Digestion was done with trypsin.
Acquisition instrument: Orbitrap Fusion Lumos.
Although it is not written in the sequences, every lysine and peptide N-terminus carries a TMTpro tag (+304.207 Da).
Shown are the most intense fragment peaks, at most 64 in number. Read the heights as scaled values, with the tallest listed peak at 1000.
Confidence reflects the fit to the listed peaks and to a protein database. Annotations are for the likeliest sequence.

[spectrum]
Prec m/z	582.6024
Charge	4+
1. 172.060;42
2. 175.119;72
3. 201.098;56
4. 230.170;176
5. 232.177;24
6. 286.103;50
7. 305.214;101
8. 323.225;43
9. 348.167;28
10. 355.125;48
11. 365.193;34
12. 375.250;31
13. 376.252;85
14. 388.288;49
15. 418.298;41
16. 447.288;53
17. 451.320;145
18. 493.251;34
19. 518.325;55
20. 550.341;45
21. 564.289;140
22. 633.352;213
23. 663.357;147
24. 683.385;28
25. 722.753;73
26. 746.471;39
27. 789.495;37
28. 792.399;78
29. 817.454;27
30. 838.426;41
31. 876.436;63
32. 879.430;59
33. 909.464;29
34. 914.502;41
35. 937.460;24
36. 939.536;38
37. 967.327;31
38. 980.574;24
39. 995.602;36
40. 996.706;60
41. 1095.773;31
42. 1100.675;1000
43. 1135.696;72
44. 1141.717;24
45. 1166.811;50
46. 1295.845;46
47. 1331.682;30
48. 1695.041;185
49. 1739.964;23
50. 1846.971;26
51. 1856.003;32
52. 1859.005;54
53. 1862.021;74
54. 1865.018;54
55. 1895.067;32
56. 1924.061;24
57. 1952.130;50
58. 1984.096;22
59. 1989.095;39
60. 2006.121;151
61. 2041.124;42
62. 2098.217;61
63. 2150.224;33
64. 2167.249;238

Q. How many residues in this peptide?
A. 13 residues long.

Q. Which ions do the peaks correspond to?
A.
451.32  y1 +K
996.71  y3 +LK
1095.77  y4 +V
1166.81  y5 +A
1295.85  y6 +E
1695.04  y9 +QDR
1952.13  y12 +AAD
376.25  b1 +A
447.29  b2 +A
518.33  b3 +A
633.35  b4 +D
876.44  b6 +QD
1331.68  b10
305.21  whole tag

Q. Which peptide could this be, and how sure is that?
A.
* AAADQDREAVLKK | secure, 99%

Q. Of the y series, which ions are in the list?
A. y1, y3, y4, y5, y6, y9 and y12.

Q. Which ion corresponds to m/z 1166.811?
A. m/z 1166.811 is y5: the last 5 residues (AVLKK), charge 1+.